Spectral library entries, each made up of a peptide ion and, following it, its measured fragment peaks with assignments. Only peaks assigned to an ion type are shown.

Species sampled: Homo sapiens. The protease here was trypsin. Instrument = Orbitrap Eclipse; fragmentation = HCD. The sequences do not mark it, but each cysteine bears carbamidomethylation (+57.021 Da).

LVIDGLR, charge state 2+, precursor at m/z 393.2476
175.119, 18 (y1) / 185.165, 80 (a2) / 213.159, 17 (b2)
345.225, 67 (y3) / 460.254, 21 (y4) / 573.338, 100 (y5)
Posterior probability: 90%
Lower-ranked matches: IVIDGLR (5%)

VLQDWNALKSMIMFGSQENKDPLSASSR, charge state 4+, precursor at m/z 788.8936
120.080, 22 (imm(F)) / 159.091, 16 (imm(W)) / 173.129, 15 (LS-CO internal)
185.165, 83 (a2) / 201.123, 32 (LS internal) / 213.160, 40 (b2)
507.252, 30 (y5) / 717.392, 100 (y7) / 738.363, 55 (y14++)
776.052, 16 (y21+++) / 811.893, 55 (y15++) / 832.425, 36 (y8)
877.416, 59 (y16++) / 899.774, 24 (y24+++) / 933.969, 23 (y17++)
938.119, 34 (y25+++) / 980.814, 68 (y26+++) / 990.474, 54 (y18-H2O++)
1018.501, 22 (y27+++) / 1043.000, 34 (y19++) / 1074.549, 23 (y10)
Posterior probability: 99%

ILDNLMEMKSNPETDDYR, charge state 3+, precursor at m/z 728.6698
136.075, 9 (imm(Y)) / 175.119, 17 (y1) / 199.181, 68 (a2)
201.123, 8 (LD-CO internal) / 227.176, 31 (b2) / 229.118, 7 (LD internal)
230.077, 14 (DN internal) / 260.143, 11 (MK internal) / 261.091, 10 (ME internal)
338.183, 95 (y2) / 342.202, 12 (b3) / 343.162, 29 (LDN internal)
428.254, 11 (a4) / 439.223, 11 (b4-NH3) / 448.196, 14 (y7++)
453.210, 13 (y3) / 456.246, 16 (b4) / 541.338, 8 (a5)
558.205, 7 (PETDD internal) / 568.234, 8 (y4) / 569.331, 8 (b5)
612.781, 10 (y10++) / 669.289, 28 (y5) / 678.301, 9 (y11++)
733.822, 6 (y12-H2O++) / 742.822, 8 (y12++) / 798.332, 18 (y6)
808.344, 47 (y13++) / 864.886, 9 (y14++) / 895.385, 100 (y7)
921.902, 16 (y15++) / 979.422, 58 (y16++) / 1009.427, 23 (y8)
1035.965, 21 (y17++) / 1096.462, 62 (y9) / 1224.547, 21 (y10)
1355.596, 17 (y11) / 1484.641, 10 (y12)
Posterior probability: 99%